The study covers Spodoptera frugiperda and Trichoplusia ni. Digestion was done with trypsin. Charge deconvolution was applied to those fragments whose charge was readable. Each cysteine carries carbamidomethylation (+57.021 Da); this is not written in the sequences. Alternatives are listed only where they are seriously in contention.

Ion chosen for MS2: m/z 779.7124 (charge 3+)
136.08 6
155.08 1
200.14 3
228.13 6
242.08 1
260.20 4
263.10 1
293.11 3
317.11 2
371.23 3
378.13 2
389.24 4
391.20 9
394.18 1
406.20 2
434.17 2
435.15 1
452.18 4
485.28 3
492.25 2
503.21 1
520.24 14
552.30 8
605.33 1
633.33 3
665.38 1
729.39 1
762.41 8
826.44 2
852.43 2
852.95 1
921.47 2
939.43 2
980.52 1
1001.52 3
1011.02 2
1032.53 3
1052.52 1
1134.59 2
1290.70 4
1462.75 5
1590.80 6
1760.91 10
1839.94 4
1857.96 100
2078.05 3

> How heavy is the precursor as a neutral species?
Result 2336.115 Da; calc: (m/z − 1.00728) × 3.

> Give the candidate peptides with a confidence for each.
1. GSDGYPGLQGDRGPPGPPGLTGER 99%

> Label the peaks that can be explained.
m/z 136.08: Y immonium
m/z 155.08: internal-PG
m/z 242.08: b3-H2O
m/z 317.11: b4
m/z 729.39: y7
m/z 826.44: y8
m/z 980.52: y10
m/z 1011.02: y20++
m/z 1134.59: y12
m/z 1290.70: y13
m/z 1462.75: y15
m/z 1590.80: y16
m/z 1760.91: y18
m/z 1839.94: y19-H2O
m/z 1857.96: y19
m/z 2078.05: y21

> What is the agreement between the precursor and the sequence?
Theory gives m/z 779.7121; the error is then +0.4 ppm.

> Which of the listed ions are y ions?
y7, y8, y10, y12, y13, y15, y16, y18, y19, y20 and y21.

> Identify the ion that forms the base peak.
You are looking at y19 at m/z 1857.96, which corresponds to the last 19 residues (PGLQGDRGPPGPPGLTGER), charge 1+.